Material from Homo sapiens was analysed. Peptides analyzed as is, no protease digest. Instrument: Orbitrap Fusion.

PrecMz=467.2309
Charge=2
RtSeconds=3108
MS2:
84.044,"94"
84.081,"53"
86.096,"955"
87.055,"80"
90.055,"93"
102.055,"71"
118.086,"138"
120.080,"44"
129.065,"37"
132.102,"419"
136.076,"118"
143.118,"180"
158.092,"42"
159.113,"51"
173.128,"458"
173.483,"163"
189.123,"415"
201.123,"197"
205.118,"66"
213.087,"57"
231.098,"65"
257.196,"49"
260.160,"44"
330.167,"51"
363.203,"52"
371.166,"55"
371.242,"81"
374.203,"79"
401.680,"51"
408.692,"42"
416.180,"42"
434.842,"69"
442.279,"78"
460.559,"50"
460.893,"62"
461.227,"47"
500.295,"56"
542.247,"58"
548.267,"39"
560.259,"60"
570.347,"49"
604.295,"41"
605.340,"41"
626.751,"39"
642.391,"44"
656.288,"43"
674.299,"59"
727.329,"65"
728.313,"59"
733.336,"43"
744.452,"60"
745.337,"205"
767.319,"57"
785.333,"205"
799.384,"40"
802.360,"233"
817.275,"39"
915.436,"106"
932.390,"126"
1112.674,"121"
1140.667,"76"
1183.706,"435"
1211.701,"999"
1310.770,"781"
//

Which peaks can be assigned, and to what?
imm E-H2O: 84.04
imm L/I: 86.10
imm N: 87.06
imm E: 102.06
AG internal: 129.07
y1: 132.10
a2: 173.13
y2: 189.12
b2: 201.12
ET-H2O internal: 213.09
ET internal: 231.10
y3: 260.16
b3: 330.17
y4: 374.20
TENA internal: 416.18
b5-H2O: 542.25
b5: 560.26
y6: 604.30
b6-H2O: 656.29
b6: 674.30
b7-H2O: 727.33
b7-NH3: 728.31
y7: 733.34
b7: 745.34
b8-NH3: 785.33
b8: 802.36

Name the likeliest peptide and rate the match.
SLETENAGL
ID confidence: 99%
Also possible: none